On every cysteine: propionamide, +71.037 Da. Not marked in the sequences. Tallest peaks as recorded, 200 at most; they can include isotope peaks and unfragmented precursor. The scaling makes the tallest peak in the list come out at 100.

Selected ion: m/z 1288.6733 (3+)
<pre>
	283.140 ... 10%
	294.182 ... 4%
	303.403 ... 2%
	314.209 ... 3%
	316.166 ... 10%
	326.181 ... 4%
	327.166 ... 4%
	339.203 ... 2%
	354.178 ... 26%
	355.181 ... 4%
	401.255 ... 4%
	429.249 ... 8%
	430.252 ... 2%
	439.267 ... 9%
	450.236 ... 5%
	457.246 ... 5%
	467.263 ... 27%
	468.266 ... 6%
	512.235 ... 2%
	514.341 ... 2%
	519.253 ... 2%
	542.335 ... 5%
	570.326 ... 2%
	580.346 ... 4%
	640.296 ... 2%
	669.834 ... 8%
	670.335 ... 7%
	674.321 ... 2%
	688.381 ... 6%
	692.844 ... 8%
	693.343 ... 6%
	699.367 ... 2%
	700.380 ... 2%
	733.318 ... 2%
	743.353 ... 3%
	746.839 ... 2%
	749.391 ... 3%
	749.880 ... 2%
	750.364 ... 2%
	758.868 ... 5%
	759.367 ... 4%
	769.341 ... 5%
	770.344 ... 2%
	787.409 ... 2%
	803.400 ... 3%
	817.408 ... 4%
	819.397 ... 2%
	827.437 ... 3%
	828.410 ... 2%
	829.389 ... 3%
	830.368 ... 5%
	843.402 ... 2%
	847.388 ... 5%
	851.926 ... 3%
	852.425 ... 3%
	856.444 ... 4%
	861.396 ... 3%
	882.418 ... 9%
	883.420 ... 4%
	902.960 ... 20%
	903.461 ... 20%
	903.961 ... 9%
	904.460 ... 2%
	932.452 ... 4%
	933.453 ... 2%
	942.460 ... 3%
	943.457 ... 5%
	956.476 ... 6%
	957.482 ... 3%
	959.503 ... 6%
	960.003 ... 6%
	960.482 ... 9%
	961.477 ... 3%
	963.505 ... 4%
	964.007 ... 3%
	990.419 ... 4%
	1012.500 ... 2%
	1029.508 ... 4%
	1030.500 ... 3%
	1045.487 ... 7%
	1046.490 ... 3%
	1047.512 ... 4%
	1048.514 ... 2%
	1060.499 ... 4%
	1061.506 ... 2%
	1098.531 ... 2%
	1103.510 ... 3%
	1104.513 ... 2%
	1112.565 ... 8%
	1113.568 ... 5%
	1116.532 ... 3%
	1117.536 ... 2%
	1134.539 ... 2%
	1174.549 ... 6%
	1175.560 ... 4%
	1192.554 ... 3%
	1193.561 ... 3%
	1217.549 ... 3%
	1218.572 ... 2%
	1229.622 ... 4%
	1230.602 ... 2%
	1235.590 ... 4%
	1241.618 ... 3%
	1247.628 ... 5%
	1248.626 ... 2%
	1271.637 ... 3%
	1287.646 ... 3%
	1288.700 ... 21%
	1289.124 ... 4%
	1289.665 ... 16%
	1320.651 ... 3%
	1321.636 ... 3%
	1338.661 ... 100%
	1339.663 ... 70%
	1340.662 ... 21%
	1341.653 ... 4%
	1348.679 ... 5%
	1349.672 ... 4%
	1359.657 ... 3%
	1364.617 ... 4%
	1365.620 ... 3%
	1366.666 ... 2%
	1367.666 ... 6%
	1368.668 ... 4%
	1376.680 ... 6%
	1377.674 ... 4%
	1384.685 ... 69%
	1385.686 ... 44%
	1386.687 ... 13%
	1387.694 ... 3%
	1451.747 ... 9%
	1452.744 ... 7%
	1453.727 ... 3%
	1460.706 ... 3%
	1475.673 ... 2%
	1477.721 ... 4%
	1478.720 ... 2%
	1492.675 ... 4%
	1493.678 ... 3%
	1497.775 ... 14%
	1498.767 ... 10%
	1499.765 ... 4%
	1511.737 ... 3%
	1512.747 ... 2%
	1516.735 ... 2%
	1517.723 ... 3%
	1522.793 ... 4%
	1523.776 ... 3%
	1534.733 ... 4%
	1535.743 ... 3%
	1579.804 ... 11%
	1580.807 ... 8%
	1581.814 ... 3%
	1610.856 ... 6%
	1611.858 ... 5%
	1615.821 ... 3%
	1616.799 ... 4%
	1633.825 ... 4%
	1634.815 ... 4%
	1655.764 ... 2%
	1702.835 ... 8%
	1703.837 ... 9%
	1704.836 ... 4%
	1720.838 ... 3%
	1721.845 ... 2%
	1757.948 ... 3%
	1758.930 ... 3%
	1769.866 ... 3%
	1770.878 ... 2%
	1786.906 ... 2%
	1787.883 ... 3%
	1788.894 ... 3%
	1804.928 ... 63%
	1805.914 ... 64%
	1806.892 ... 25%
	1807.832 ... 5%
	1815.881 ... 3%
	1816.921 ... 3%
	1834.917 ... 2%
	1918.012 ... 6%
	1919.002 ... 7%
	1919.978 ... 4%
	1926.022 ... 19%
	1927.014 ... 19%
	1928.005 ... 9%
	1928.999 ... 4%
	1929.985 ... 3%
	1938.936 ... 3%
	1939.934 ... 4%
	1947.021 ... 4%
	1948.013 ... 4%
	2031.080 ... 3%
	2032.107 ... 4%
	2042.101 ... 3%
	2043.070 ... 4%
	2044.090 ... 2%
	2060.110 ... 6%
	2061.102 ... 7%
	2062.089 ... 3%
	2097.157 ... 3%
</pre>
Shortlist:
  GIFNSN[+0.9840]GGVLSSIETGVSIIIPQGAIPEGVEQEIYFK, probability 0.75
  GIFN[+0.9840]SNGGVLSSIETGVSIIIPQGAIPEGVEQEIYFK, probability 0.15
Too few site-determining ions to place the modification firmly.
Protein: Tight junction protein 1 (TJP1, Q07157); Protein's organism: Homo sapiens
Annotated peaks (top candidate):
  283.140 internal-PQG
  294.182 y2
  314.209 internal-SII
  339.203 internal-IPQ
  354.178 internal-PQGA
  355.181 internal-PQGA isotope
  457.246 y3
  467.263 internal-PQGAI
  468.266 internal-PQGAI isotope
  512.235 internal-PEGVE
  519.253 b5
  570.326 y4
  640.296 internal-PEGVEQ
  669.834 y11^2
  670.335 y11^2 isotope
  699.367 y5
  819.397 a9
  827.437 y6
  829.389 b9-H2O
  830.368 b9-NH3
  847.388 b9
  902.960 y16^2
  903.461 y16^2 isotope
  903.961 y16^2 2nd isotope
  904.460 y16^2 3rd isotope
  942.460 b10-H2O
  943.457 b10-NH3
  956.476 y7
  957.482 y7 isotope
  959.503 y17^2
  960.003 y17^2 isotope
  960.482 b10
  1029.508 b11-H2O
  1047.512 b11
  1048.514 b11 isotope
  1112.565 y9
  1113.568 y9 isotope
  1116.532 b12-H2O
  1117.536 b12-H2O isotope
  1134.539 b12
  1229.622 b13-H2O
  1230.602 b13-NH3
  1241.618 y10
  1247.628 b13
  1248.626 b13 isotope
  1320.651 y11-H2O
  1321.636 y11-NH3
  1338.661 y11
  1339.663 y11 isotope
  1340.662 y11 2nd isotope
  1348.679 a14
  1349.672 a14 isotope
  1359.657 b14-NH3
  1376.680 b14
  1377.674 b14 isotope
  1451.747 y12
  1452.744 y12 isotope
  1460.706 b15-NH3
  1477.721 b15
  1478.720 b15 isotope
  1516.735 b16-H2O
  1517.723 b16-NH3
  1522.793 y13
  1534.733 b16
  1535.743 b16 isotope
  1579.804 y14
  1580.807 y14 isotope
  1581.814 y14 2nd isotope
  1616.799 b17-NH3
  1633.825 b17
  1634.815 b17 isotope
  1702.835 b18-H2O
  1703.837 b18-H2O isotope
  1704.836 b18-H2O 2nd isotope
  1720.838 b18
  1721.845 b18 isotope
  1786.906 y16-H2O
  1787.883 y16-NH3
  1788.894 y16-NH3 isotope
  1804.928 y16
  1816.921 b19-NH3
  1918.012 y17
  1919.002 y17 isotope
  1947.021 b20
  1948.013 b20 isotope
  2031.080 y18
  2032.107 a21
  2042.101 b21-H2O
  2043.070 b21-NH3
  2044.090 b21-NH3 isotope
  2060.110 b21
  2061.102 b21 isotope
  2062.089 b21 2nd isotope

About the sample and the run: The biological material was derived from Homo sapiens. The study examines how H3.3K27M oncohistones drive CREB5/ID1 expression to sustain stem-like states in diffuse intrinsic pontine glioma cells, and how CREB5 cooperates with BRG1. Flag-tag immunoprecipitation coupled with mass spectrometry was used to identify interaction partners of a Flag-tagged bait, compared with an empty-vector control. The sample: material: anti-Flag immunoprecipitate from whole-cell lysate; extract: Flag affinity pull-down, SDS-PAGE gel bands. Enzyme: trypsin. Instrument: Q Exactive HF (fragmentation by HCD).